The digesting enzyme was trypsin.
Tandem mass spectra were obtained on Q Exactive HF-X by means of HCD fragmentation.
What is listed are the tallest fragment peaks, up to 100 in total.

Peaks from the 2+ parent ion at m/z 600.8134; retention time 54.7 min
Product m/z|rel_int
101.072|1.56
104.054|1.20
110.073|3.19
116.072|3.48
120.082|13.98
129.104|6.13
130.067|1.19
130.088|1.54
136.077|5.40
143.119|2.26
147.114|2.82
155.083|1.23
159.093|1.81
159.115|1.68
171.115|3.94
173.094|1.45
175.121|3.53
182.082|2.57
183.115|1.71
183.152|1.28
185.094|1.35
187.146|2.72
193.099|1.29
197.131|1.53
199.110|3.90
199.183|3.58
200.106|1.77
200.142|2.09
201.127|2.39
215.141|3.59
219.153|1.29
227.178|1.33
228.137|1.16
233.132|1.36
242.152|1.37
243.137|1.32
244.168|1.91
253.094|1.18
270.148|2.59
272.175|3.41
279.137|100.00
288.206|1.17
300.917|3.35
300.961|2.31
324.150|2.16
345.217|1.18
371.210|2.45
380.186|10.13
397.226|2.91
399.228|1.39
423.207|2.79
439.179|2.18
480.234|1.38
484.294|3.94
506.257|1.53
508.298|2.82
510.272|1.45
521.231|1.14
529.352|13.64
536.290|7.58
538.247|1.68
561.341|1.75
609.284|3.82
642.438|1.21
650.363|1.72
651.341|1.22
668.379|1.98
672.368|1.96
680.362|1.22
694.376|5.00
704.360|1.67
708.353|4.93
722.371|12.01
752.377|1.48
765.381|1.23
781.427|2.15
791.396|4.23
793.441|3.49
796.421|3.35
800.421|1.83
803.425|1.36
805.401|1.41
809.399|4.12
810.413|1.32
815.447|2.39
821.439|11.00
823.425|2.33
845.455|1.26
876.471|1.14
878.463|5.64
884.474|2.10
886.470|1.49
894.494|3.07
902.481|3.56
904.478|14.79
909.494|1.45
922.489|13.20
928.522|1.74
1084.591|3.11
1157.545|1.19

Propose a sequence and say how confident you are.
IGLDHWVTPY (prob. 99%)

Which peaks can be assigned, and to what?
110.073 immonium H
136.077 immonium Y
143.119 a2
159.093 immonium W
171.115 b2
182.082 y1
183.115 int. VT-H2O
199.110 int. TP
201.127 int. VT
253.094 int. DH
279.137 y2
324.150 int. HW
380.186 y3
399.228 b4
423.207 int. GLDH
439.179 int. DHW
508.298 a5
510.272 b9²⁺
536.290 b5
538.247 int. DHWV
694.376 a6
704.360 b6-H2O
722.371 b6
793.441 a7
803.425 b7-H2O
821.439 b7
894.494 a8
904.478 b8-H2O
922.489 b8